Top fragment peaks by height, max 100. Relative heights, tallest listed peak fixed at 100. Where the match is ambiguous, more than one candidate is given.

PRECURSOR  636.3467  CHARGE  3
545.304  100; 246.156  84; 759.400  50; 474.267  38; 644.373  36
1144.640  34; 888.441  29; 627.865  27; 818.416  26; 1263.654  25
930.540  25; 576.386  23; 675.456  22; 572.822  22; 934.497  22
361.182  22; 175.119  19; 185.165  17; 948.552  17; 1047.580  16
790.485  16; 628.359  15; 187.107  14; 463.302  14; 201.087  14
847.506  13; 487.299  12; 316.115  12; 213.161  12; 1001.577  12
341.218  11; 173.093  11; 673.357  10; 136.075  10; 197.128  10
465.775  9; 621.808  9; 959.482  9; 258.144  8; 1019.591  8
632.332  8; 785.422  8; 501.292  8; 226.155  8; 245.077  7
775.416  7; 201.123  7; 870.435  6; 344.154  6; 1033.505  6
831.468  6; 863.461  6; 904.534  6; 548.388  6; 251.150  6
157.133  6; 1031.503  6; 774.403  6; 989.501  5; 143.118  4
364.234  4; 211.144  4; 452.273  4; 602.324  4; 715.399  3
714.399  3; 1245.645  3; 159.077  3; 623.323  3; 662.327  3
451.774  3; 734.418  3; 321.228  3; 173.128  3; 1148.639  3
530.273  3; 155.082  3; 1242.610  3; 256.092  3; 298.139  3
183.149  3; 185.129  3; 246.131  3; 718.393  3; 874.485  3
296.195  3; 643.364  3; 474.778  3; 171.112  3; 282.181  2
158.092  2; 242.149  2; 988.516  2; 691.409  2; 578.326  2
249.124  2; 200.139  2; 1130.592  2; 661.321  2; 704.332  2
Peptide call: VLLHLVDGTAEDVALDAR [0.99]
Formula: C83H139N23O28
Monoisotopic mass: 1906.0160 Da
Mass error: +1.2 ppm
Matched intensity: 64%
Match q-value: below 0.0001
Species: Paracoccus denitrificans
Residues whose order the peaks leave open: V1-L2, L3-H4
Labelled peaks: 143.118 -> VA-CO internal; 155.082 -> TA-H2O internal; 157.133 -> AL-CO internal; 158.092 -> y1-NH3; 159.077 -> GT internal; 171.112 -> VA internal; 173.093 -> TA internal; 175.119 -> y1; 185.129 -> AL internal; 185.165 -> a2; 201.087 -> AE internal; 213.161 -> b2; 245.077 -> ED internal; 246.156 -> y2; 251.150 -> LH internal; 316.115 -> AED internal; 344.154 -> y3-NH3; 361.182 -> y3; 364.234 -> LLH internal; 463.302 -> b4; 465.775 -> b9-H2O^2; 474.267 -> y4; 474.778 -> b9^2; 501.292 -> b10-H2O^2; 545.304 -> y5; 576.386 -> b5; 623.323 -> b12-H2O^2; 632.332 -> b12^2; 644.373 -> y6; 675.456 -> b6; 759.400 -> y7; 790.485 -> b7; 847.506 -> b8; 870.435 -> y8-H2O; 888.441 -> y8; 930.540 -> b9-H2O; 948.552 -> b9; 959.482 -> y9; 1001.577 -> b10-H2O; 1019.591 -> b10; 1148.639 -> b11; 1245.645 -> b12-H2O; 1263.654 -> b12
Likely also present: KPLAEELLFGR, charge 2, m/z 636.87; its peaks: 226.155 -> b2; 734.418 -> y6; 863.461 -> y7; 934.497 -> y8; 1047.580 -> y9; 1144.640 -> y10

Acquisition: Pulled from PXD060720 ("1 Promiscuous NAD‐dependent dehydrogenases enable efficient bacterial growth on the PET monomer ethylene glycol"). Sample source (organism): Paracoccus denitrificans SD1. Sample conditions: material: cells. Digested with trypsin. The peptide ions were fragmented by HCD; the mass spectrometer was Orbitrap Exploris 480.